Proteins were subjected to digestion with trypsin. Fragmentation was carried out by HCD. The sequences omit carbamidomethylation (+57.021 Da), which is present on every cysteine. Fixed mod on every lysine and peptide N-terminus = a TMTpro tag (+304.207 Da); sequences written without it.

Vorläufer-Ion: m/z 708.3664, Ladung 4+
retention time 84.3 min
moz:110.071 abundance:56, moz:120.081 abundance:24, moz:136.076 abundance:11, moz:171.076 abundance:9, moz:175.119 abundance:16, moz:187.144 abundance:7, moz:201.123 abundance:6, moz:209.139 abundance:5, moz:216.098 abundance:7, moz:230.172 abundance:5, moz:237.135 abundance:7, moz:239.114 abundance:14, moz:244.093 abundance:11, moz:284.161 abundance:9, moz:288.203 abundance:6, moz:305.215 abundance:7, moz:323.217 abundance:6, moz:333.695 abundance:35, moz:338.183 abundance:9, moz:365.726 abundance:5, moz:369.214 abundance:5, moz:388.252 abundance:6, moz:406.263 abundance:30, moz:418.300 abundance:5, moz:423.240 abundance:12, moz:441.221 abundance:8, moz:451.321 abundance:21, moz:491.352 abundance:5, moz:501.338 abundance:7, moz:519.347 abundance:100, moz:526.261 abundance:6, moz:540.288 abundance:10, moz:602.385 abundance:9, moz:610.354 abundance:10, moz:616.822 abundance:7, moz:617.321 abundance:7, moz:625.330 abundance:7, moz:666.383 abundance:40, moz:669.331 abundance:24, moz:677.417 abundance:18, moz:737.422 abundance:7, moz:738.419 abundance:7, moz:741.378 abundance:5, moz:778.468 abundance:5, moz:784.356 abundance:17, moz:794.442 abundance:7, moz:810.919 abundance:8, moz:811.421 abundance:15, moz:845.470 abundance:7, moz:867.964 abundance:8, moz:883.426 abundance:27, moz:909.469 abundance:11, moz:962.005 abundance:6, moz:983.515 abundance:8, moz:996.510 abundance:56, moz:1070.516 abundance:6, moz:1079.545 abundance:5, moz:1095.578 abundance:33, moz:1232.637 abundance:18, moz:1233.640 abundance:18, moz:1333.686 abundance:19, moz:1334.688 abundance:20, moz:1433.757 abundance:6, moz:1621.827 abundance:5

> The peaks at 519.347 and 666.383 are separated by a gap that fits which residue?
The interval measures 147.036 and matches methionine (M) with oxidation, residue mass 147.035.

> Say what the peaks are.
y1 +R (175.119) | y3 +HE (441.221) | y4 +V (540.288) | y5 +E (669.331) | y6 +D (784.356) | y7 +V (883.426) | y9 +VI (1095.578) | y10 +H (1232.637) | y10++ (616.822) | y11 +T (1333.686) | y14++ +STV (810.919) | b1 +T (406.263) | b2 +L (519.347) | b3 +M[+15.9949] (666.383) | b4 +A (737.422) | b5 +G (794.442) | b6 +D (909.469) | b7 +S (996.510) | b2-H2O (501.338) | b3-CH4SO (602.385) | b6-CH4SO (845.470) | b8-H2O (1079.545) | a2 (491.352) | int LS (201.123) | int HV-CO (209.139) | int HV (237.135) | int TH (239.114) | int AGD (244.093) | int VTH (338.183) | imm. H (110.071) | cleaved tag (305.215) | y10++ iso1 (617.321) | y14++ iso1 (811.421) | y10 iso1 (1233.640) | y11 iso1 (1334.688)

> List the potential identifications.
  TLM[+15.9949]AGDSTLSTVTHVIVDEVHER, probability 90%

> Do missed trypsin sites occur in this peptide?
It has none.